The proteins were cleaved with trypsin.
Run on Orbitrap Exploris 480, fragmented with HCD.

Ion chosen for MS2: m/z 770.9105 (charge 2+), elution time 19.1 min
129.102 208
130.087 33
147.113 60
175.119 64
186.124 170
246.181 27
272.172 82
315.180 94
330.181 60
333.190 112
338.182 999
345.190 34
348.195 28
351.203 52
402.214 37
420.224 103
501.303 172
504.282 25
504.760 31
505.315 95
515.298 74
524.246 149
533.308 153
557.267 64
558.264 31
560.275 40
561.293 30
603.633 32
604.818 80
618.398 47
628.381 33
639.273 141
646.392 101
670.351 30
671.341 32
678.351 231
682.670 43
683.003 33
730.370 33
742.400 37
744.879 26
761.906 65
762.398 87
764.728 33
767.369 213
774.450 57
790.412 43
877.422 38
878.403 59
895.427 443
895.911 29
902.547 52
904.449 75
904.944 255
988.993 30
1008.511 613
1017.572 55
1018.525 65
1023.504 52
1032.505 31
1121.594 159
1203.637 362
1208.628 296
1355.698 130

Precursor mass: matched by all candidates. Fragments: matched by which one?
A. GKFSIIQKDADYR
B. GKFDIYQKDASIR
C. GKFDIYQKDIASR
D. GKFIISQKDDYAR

Choice A (GKFSIIQKDADYR).

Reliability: very high
Annotated peaks:
m/z 175.12: y1 +R
m/z 338.18: y2 +Y
m/z 524.25: y4 +AD
m/z 639.27: y5 +D
m/z 767.37: y6 +K
m/z 895.43: y7 +Q
m/z 1008.51: y8 +I
m/z 504.76: y8++
m/z 1121.59: y9 +I
m/z 1208.63: y10 +S
m/z 604.82: y10++
m/z 1355.70: y11 +F
m/z 678.35: y11++
m/z 742.40: y12++ +K
m/z 186.12: b2 +GK
m/z 333.19: b3 +F
m/z 420.22: b4 +S
m/z 533.31: b5 +I
m/z 646.39: b6 +I
m/z 774.45: b7 +Q
m/z 902.55: b8 +K
m/z 1017.57: b9 +D
m/z 1203.64: b11 +AD
m/z 877.42: y7-H2O
m/z 878.40: y7-NH3
m/z 315.18: b3-H2O
m/z 402.21: b4-H2O
m/z 515.30: b5-H2O
m/z 628.38: b6-H2O
m/z 505.32: a5
m/z 618.40: a6
m/z 761.91: parent-H2O++
m/z 762.40: parent-NH3++
m/z 330.18: int(FSI-H2O)
m/z 348.20: int(FSI)